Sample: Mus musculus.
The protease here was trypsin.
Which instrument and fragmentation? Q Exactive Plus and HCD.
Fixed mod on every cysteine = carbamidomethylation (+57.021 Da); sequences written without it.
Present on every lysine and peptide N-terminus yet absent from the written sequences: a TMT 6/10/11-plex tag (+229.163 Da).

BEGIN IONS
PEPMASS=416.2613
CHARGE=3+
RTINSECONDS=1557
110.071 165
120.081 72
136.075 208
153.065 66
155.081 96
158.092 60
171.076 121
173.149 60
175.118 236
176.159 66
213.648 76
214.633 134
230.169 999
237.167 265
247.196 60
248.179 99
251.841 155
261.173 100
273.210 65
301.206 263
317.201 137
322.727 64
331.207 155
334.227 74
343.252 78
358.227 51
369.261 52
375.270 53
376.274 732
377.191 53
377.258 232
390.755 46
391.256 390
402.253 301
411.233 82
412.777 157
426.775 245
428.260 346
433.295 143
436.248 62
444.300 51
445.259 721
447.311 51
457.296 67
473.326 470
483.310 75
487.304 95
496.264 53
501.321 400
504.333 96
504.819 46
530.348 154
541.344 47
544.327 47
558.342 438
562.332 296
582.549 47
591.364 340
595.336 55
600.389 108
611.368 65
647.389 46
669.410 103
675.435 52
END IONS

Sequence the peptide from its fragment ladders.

The precursor at m/z 416.2613 with charge 3+ has a neutral mass of 1245.762 Da.

Here is the y series, read from the C-terminus and starting from water plus a proton (19.018):
y1 376.274: +357.256 = K(+229.16)
y2 473.326: +97.052 = P
y4 647.389: +174.063 = a gap consistent with S + S
Last y ion to MH+: 599.38 = an unread stretch

b-ion ladder, read starting at the N-terminus, from a single proton (1.007):
b1 301.206: +300.199 = A with the terminal +229.16
b2 402.253: +101.047 = T
b3 501.321: +99.068 = V
b4 600.389: +99.068 = V

These singly charged ions give only part of the sequence: ATVV<gap 174.063>PK.

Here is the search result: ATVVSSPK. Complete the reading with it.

174.063 Da is SS, whose residues add up to 174.064.
Peptide mass: 1245.770 Da (calculated).

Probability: 99%
Assignments: {"tag ion": 230.169, "y2^2+": 237.167, "a1": 273.210, "b1": 301.206, "y1": 376.274, "b2": 402.253, "y2": 473.326, "b3-H2O": 483.310, "b3": 501.321, "b4": 600.389, "y4": 647.389, "b5-H2O": 669.410}